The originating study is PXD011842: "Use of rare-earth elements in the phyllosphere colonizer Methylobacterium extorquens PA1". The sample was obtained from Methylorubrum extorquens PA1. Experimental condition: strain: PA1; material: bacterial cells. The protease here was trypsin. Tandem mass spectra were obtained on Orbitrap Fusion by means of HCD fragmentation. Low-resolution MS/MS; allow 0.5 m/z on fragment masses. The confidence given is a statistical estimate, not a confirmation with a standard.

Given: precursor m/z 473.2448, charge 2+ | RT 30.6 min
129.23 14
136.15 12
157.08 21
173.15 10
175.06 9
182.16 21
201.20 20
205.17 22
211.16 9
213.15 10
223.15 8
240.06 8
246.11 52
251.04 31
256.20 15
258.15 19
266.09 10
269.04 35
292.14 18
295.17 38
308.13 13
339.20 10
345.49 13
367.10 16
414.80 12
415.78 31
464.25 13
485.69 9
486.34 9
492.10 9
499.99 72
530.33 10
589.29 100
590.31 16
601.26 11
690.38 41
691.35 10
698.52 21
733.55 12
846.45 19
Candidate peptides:
1) VGVTPMDAR | 99%
Mass error: +0.1 ppm; Bonds covered: 7 of 8; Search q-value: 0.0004; Observed mass: 944.475 Da; Order taken from the database: M6-D7
Labelled peaks:
129.23 14 a2
136.15 12 unassigned
157.08 21 b2
173.15 10 unassigned
175.06 9 y1
182.16 21 unassigned
201.20 20 unassigned
205.17 22 unassigned
211.16 9 unassigned
213.15 10 unassigned
223.15 8 unassigned
240.06 8 unassigned
246.11 52 y2
251.04 31 unassigned
256.20 15 b3
258.15 19 unassigned
266.09 10 unassigned
269.04 35 unassigned
292.14 18 unassigned
295.17 38 y5 2+
308.13 13 unassigned
339.20 10 b4-H2O
345.49 13 unassigned
367.10 16 unassigned
414.80 12 unassigned
415.78 31 unassigned
464.25 13 parent-H2O 2+
485.69 9 unassigned
486.34 9 unassigned
492.10 9 y4
499.99 72 unassigned
530.33 10 unassigned
589.29 100 y5
590.31 16 y5 13C
601.26 11 unassigned
690.38 41 y6
691.35 10 y6 13C
698.52 21 unassigned
733.55 12 unassigned
846.45 19 y8